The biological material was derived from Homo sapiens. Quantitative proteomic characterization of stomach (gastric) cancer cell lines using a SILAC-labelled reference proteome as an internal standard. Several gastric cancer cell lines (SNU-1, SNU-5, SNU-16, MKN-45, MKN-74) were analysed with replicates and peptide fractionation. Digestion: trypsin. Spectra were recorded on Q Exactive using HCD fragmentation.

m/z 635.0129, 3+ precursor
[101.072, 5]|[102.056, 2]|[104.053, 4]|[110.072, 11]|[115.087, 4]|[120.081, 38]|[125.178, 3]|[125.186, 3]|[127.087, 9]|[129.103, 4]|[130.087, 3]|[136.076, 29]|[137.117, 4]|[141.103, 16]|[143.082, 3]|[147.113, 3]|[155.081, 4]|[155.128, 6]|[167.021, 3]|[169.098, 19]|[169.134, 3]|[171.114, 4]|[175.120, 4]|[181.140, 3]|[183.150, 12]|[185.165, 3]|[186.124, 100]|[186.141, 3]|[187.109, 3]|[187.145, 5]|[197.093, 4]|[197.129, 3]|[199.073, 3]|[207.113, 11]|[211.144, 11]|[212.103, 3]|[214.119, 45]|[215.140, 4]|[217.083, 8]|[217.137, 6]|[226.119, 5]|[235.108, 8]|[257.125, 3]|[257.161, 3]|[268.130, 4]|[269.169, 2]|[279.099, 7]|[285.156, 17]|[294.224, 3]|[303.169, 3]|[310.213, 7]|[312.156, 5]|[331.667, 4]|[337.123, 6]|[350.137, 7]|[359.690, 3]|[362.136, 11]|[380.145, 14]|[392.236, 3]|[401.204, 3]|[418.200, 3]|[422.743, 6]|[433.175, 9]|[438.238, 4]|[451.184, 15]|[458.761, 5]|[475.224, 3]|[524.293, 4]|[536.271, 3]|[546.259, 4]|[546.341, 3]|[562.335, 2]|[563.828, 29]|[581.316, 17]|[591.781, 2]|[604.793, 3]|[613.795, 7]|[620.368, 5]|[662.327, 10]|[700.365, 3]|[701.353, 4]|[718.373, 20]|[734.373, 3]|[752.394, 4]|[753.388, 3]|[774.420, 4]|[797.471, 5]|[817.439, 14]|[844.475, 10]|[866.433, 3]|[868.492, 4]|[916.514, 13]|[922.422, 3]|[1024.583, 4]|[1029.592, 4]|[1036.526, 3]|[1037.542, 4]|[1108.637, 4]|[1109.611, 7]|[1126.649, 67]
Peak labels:
y1: 155.128
y5: 524.293
y6: 581.316
y7: 718.373
y7++: 359.690
y8: 817.439
y9: 916.514
y9++: 458.761
y10: 1029.592
y11: 1126.649
y11++: 563.828
y12++: 620.368
b2: 214.119
b3: 285.156
y1-H2O: 137.117
y4-H2O: 392.236
y7-H2O: 700.365
y7-NH3: 701.353
y11-H2O: 1108.637
y11-NH3: 1109.611
b2-NH3: 197.093
b3-NH3: 268.130
b17-NH3++: 866.433
a2: 186.124
a3: 257.161
internal GP-CO: 127.087
internal GP: 155.081
internal VA: 171.114
internal LP-CO: 183.150
internal TL-CO: 187.145
internal TL-H2O: 197.129
internal DT-H2O: 199.073
internal AY-CO: 207.113
internal LP: 211.144
internal TL: 215.140
internal DT: 217.083
internal AY: 235.108
internal YD: 279.099
internal PIV: 310.213
internal AYD: 350.137
internal YDT-H2O: 362.136
internal YDT: 380.145
internal AYDT: 451.184
internal PIVVH: 546.341
immonium H: 110.072
immonium Y: 136.076
Possible sequences:
- NVAYDTLPIVVHGNGPTK(+8)	confident
Error: +4.1 ppm
Explained intensity: 67%
Bonds covered: 11 of 17
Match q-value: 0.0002
Protein match: Multifunctional procollagen lysine hydroxylase and glycosyltransferase LH3 (PLOD3, O60568)
Protein's organism: Homo sapiens
Neutral mass: 1902.017 Da